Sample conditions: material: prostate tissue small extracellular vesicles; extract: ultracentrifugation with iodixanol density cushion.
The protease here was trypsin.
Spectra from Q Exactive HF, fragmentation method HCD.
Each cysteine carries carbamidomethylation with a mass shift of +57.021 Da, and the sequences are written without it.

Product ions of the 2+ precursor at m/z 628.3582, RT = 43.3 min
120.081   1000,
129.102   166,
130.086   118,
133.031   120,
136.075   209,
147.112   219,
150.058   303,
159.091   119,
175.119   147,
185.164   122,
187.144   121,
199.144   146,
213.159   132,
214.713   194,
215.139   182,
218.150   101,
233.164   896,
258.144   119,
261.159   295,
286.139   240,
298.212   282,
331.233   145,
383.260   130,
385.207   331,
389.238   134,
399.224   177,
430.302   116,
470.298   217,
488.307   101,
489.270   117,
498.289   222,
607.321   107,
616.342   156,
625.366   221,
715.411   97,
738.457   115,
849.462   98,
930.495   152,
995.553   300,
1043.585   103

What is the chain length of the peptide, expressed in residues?
Number of residues: 10.

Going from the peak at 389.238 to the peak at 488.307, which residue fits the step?
With a residue mass of 99.068, valine (V) matches the gap of 99.069.

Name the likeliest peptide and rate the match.
FLEQIHVLEK
Est. probability: 99%

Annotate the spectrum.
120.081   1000 imm. F,
129.102   166 y1-H2O,
130.086   118 y1-NH3,
133.031   120 ?,
136.075   209 ?,
147.112   219 y1,
150.058   303 ?,
159.091   119 ?,
175.119   147 ?,
185.164   122 int(VL-CO),
187.144   121 ?,
199.144   146 ?,
213.159   132 int(VL),
214.713   194 ?,
215.139   182 ?,
218.150   101 ?,
233.164   896 a2,
258.144   119 y2-H2O,
261.159   295 b2,
286.139   240 ?,
298.212   282 ?,
331.233   145 ?,
383.260   130 ?,
385.207   331 ?,
389.238   134 y3,
399.224   177 ?,
430.302   116 ?,
470.298   217 y4-H2O,
488.307   101 y4,
489.270   117 y8-H2O^2,
498.289   222 ?,
607.321   107 ?,
616.342   156 ?,
625.366   221 y5,
715.411   97 ?,
738.457   115 y6,
849.462   98 b7-H2O,
930.495   152 ?,
995.553   300 y8,
1043.585   103 ?

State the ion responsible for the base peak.
m/z 120.081 is assigned as imm. F, that is, the immonium ion of phenylalanine.

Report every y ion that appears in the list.
y1, y3, y4, y5, y6 and y8.

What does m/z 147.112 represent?
The signal at m/z 147.112 corresponds to y1, namely the last residue (K), charge 1+.